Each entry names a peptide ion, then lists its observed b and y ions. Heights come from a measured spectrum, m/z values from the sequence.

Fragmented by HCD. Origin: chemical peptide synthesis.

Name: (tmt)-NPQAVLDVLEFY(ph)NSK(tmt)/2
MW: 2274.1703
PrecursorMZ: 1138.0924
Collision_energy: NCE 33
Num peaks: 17
344.213 999 b1
376.276 559 y1
441.266 70 b2
463.308 140 y2
569.324 230 b3
577.351 100 y3
640.362 300 b4
739.430 460 b5
820.380 90 y4
852.514 140 b6
966.490 110 y14^2+
967.541 410 b7
1066.609 180 b8
1209.575 160 y7
1308.644 230 y8
1536.755 130 y10
1931.972 130 y14

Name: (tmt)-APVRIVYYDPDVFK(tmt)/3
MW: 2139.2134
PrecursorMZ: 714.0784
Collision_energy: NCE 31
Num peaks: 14
301.207 170 b1
327.218 120 b4^2+
369.223 20 y4^2+
376.276 230 y1
383.760 30 b5^2+
417.750 30 y5^2+
433.295 50 b6^2+
497.328 40 b3
514.826 70 b7^2+
523.344 260 y2
596.358 60 b8^2+
622.413 250 y3
653.871 999 b9^2+
702.398 20 b10^2+

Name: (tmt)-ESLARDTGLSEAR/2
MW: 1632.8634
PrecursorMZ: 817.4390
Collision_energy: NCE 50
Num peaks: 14
175.119 999 y1
246.156 669 y2
359.213 430 b1
375.199 80 y3
446.245 490 b2
462.231 40 y4
559.329 370 b3
630.366 240 b4
632.336 40 y6
733.384 160 y7
786.467 60 b5
848.411 50 y8
901.494 50 b6
1002.542 50 b7

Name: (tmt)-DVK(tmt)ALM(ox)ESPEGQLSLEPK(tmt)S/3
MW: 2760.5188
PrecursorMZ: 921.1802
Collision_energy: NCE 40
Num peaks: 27
280.684 10 y3^2+
345.197 150 b1
401.265 70 b3^2+
436.784 140 b4^2+
444.266 50 b2
463.308 60 y2
493.326 240 b5^2+
560.361 999 y3
566.844 60 b6^2+
631.365 60 b7^2+
674.881 90 b8^2+
689.403 150 y4
707.393 10 y11^2+
787.929 30 b10^2+
801.523 80 b3
802.487 100 y5
816.439 30 b11^2+
872.561 90 b4
880.469 50 b12^2+
889.519 180 y6
985.645 80 b5
1002.603 70 y7
1130.662 20 y8
1187.683 40 y9
1261.723 10 b7
1348.755 20 b8
1413.779 30 y11

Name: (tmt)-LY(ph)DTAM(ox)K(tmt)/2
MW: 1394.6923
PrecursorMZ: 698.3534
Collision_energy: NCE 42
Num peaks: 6
343.254 689 b1
376.276 999 y1
586.284 250 b2
701.311 949 b3
802.359 260 b4
873.396 210 b5

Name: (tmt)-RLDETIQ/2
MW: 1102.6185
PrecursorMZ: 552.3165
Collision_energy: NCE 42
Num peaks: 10
147.076 999 y1
260.160 134 y2
372.216 768 b4^2+
386.271 173 b1
422.740 576 b5^2+
479.282 115 b6^2+
499.355 38 b2
614.382 423 b3
743.425 288 b4
844.473 327 b5

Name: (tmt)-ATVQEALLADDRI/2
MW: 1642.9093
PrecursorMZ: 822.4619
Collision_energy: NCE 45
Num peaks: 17
132.102 10 y1
288.203 999 y2
301.207 809 b1
402.255 849 b2
403.230 809 y3
501.323 529 b3
518.257 30 y4
589.294 120 y5
629.382 500 b4
702.378 80 y6
758.425 579 b5
815.462 40 y7
829.462 460 b6
886.499 80 y8
942.546 140 b7
1015.542 20 y9
1242.669 30 y11

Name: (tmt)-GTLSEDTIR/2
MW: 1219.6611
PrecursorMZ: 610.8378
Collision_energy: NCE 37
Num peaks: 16
175.119 939 y1
287.192 130 b1
288.203 120 y2
388.239 150 b2
389.251 869 y3
501.323 200 b3
504.278 200 y4
588.355 210 b4
633.320 30 y5
717.398 240 b5
720.352 90 y6
832.425 999 b6
833.436 350 y7
933.473 410 b7
934.484 210 y8
1046.557 170 b8